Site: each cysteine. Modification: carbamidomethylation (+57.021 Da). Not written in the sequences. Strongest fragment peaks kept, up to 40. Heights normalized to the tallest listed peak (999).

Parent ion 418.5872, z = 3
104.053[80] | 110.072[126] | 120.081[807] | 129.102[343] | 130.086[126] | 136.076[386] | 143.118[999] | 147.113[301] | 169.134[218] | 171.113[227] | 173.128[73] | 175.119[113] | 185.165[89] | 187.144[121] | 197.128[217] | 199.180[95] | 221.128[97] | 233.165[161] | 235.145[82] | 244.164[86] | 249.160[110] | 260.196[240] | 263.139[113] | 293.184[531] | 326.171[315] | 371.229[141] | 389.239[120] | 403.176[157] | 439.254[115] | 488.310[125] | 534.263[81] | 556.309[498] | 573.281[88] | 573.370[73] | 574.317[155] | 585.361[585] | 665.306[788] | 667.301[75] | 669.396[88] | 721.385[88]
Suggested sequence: KAEVAGLPVELK 99%
Mods: none; Calculated mass: 1252.7391 Da; Error: +0.5 ppm; Explained intensity: 38%; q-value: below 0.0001; Protein match: RRM domain-containing protein (NEMVEDRAFT_v1g101837, A7S2H6); Organism: Nematostella vectensis; Precursor neutral mass: 1252.740 Da
Peak labels: [(129.102, "y1-H2O"), (130.086, "y1-NH3"), (147.113, "y1"), (260.196, "y2"), (293.184, "y5^2"), (326.171, "internal PVE"), (371.229, "y3-H2O"), (389.239, "y3"), (439.254, "internal LPVE"), (488.310, "y4"), (556.309, "b6"), (585.361, "y5"), (669.396, "b7")]

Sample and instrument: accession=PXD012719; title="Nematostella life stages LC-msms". Organism(s): Nematostella vectensis. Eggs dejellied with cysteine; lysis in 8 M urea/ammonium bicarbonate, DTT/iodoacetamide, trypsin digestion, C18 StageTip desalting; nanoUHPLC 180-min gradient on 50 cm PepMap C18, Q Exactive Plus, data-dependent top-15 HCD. Digestion enzyme: trypsin. These are HCD spectra.